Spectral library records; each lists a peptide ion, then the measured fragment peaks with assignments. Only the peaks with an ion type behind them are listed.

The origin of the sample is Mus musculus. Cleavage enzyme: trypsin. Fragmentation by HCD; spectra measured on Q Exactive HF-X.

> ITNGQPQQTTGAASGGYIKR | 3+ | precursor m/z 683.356
101.071 [7%] (immonium Q), 175.119 [9%] (y1)
187.144 [16%] (a2), 215.139 [13%] (b2)
216.098 [7%] (int. TN), 226.120 [11%] (int. QP)
283.139 [5%] (int. GQP), 300.129 [12%] (int. NGQ)
311.171 [6%] (b3-H2O), 354.178 [8%] (int. QPQ)
386.204 [5%] (b4), 401.177 [6%] (int. TNGQ)
514.261 [9%] (b5), 655.348 [5%] (y13(2+))
693.407 [8%] (y6), 758.890 [6%] (y15-H2O(2+))
759.391 [10%] (y15-NH3(2+)), 767.902 [100%] (y15(2+))
780.433 [14%] (y7), 851.471 [9%] (y8)
860.438 [7%] (y17(2+)), 917.471 [12%] (y18(2+))
917.970 [15%] (y18(2+) isotope), 967.995 [9%] (y19(2+))
968.483 [8%] (b9), 979.545 [12%] (y10)
1080.584 [11%] (y11), 1181.623 [7%] (y12)
P(correct): 0.99

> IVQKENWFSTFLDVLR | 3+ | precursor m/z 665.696
120.081 [86%] (immonium F), 159.092 [100%] (immonium W)
175.120 [30%] (y1), 185.165 [42%] (a2)
213.161 [20%] (b2), 231.114 [19%] (int. TF-H2O)
249.124 [23%] (int. TF), 387.272 [15%] (y3)
502.299 [26%] (y4), 615.387 [35%] (y5)
762.454 [33%] (y6), 863.500 [21%] (y7)
898.475 [22%] (b7), 950.532 [52%] (y8)
1097.595 [11%] (y9)
P(correct): 0.99